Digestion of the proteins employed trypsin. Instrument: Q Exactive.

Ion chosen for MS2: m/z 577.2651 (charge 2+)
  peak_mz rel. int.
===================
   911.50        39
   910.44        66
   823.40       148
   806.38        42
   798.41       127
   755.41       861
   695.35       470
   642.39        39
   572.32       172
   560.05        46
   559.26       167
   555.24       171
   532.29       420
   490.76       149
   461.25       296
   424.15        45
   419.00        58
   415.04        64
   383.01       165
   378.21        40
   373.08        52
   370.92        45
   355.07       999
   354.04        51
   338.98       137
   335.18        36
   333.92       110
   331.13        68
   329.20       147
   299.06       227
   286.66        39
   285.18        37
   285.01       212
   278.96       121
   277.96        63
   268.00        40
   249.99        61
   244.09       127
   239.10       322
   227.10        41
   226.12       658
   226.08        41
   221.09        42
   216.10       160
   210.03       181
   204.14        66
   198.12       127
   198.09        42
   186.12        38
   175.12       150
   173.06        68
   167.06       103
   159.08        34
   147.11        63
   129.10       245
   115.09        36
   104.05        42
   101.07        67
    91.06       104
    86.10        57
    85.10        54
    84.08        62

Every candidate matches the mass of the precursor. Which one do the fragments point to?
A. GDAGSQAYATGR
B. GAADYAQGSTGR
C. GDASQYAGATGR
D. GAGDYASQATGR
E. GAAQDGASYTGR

C, sequence GDASQYAGATGR. Number of matched b and y ions: 4 for A, 1 for B, 9 for C, 2 for D and 1 for E.

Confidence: high, 99%
Peaks accounted for:
695.35 y7
532.29 y6
461.25 y5
216.10 a3
175.12 y1
823.40 y8
244.09 b3
173.06 b2
331.13 b4
101.07 imm Q
910.44 y9
806.38 y8-NH3
226.08 b3-H2O